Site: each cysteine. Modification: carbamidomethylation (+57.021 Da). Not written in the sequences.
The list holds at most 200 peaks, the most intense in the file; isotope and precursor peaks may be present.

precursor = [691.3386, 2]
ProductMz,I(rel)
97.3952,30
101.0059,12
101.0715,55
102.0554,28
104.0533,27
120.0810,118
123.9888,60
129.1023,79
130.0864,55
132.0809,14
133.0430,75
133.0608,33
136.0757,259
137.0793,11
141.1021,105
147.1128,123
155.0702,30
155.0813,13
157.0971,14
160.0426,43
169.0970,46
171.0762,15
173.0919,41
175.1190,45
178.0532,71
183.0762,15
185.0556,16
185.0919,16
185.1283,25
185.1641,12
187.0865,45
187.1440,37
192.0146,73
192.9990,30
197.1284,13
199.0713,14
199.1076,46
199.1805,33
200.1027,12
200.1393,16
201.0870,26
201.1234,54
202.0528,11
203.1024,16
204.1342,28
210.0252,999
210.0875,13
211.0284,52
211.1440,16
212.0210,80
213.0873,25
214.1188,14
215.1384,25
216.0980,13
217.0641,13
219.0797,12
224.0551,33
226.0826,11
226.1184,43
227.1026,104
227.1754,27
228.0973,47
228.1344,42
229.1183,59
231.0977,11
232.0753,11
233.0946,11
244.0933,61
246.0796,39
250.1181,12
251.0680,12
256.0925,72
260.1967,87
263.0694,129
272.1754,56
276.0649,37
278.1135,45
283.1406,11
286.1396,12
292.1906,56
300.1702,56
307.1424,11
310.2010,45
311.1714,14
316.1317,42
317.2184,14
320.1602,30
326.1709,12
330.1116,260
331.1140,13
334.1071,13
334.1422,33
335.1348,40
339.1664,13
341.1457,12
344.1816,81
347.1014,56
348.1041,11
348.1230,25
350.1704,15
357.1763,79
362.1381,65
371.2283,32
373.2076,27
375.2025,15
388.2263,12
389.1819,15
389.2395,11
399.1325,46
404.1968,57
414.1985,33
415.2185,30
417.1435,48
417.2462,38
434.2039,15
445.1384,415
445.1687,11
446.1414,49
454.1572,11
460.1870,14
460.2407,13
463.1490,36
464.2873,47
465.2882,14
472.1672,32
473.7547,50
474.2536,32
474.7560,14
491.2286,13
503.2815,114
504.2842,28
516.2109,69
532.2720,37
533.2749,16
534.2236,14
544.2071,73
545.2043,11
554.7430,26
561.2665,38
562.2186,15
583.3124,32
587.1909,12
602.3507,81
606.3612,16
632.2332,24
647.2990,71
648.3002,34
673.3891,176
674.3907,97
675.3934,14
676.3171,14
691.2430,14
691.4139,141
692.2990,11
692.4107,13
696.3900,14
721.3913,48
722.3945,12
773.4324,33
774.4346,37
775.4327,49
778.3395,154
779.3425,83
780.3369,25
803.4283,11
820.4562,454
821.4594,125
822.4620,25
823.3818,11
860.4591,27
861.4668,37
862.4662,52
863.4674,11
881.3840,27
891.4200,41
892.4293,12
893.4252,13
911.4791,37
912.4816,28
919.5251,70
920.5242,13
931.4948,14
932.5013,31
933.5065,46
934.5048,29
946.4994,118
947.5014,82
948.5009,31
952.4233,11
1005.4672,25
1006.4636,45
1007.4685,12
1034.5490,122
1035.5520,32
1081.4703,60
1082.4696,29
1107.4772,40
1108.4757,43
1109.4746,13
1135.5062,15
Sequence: EAM[Oxidation]DVFAVNEIK 0.99
Modifications: oxidation on M3 | Elemental formula: C60H96N14O21S | Calculated monoisotopic mass: 1380.6595 Da | Measured neutral mass: 1380.663 Da | Order not shown by the fragments: E1-A2
Peak assignments:
  147.1128 y1
  260.1967 y2
  389.2395 y3
  503.2815 y4
  602.3507 y5
  673.3891 y6
  820.4562 y7
  919.5251 y8
  1034.5490 y9
  201.0870 b2
  348.1230 b3
  463.1490 b4
  562.2186 b5
  129.1023 y1-H2O
  130.0864 y1-NH3
  371.2283 y3-H2O
  803.4283 y7-NH3
  183.0762 b2-H2O
  330.1116 b3-H2O
  445.1384 b4-H2O
  544.2071 b5-H2O
  102.0554 a1
  173.0919 a2
  534.2236 a5
  334.1071 int AM[Oxidation]D
  339.1664 int NEI-H2O
  357.1763 int NEI
  362.1381 int M[Oxidation]DV
  414.1985 int AVNE
  417.2462 int VFAV
  104.0533 imm M
  120.0810 imm F
  331.1140 b3-H2O iso1
  446.1414 b4-H2O iso1
  504.2842 y4 iso1
  674.3907 y6 iso1
  675.3934 y6 iso2
  821.4594 y7 iso1
  822.4620 y7 iso2
  920.5242 y8 iso1
  1035.5520 y9 iso1

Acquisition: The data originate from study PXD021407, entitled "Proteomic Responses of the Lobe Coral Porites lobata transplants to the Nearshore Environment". The material is from Porites lobata. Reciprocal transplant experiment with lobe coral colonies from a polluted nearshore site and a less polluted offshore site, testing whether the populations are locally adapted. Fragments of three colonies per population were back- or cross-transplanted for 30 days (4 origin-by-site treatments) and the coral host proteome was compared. The sample: material: coral fragment; extract: host S9 post-mitochondrial protein fraction, tryptic digest. The digestion used trypsin. The fragmentation method was HCD, and the measurements were made on Q Exactive.